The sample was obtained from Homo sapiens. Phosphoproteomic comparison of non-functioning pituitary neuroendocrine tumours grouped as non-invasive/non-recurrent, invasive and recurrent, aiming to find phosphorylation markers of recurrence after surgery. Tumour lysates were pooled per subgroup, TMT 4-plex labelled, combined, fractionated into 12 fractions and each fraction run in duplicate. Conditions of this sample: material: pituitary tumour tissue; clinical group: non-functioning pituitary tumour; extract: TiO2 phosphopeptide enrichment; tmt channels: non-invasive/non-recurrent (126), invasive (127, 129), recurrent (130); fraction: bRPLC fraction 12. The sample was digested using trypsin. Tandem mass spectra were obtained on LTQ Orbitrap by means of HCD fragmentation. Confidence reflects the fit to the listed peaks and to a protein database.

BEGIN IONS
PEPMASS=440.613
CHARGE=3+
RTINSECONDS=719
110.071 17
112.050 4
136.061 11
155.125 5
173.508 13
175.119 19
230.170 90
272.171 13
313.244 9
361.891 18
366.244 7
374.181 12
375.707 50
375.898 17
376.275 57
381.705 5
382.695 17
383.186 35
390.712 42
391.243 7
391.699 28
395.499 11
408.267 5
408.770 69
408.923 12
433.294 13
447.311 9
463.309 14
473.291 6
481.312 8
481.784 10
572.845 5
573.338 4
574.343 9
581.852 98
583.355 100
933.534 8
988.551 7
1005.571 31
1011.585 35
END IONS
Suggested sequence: (+229.16)-EGGK(+229.16)GGK(+229.16) (confidence 90%)
Molecular formula: C49[13C]12H105N12[15N]3O16; Share of listed intensity explained: 19%; Organism: Homo sapiens; Observed mass: 1318.817 Da; Order not shown by the fragments: G2-G5
Peak annotations:
* 376.275 = y1
* 433.294 = y2
* 481.312 = y6++
* 473.291 = y3-NH3
* 230.170 = whole tag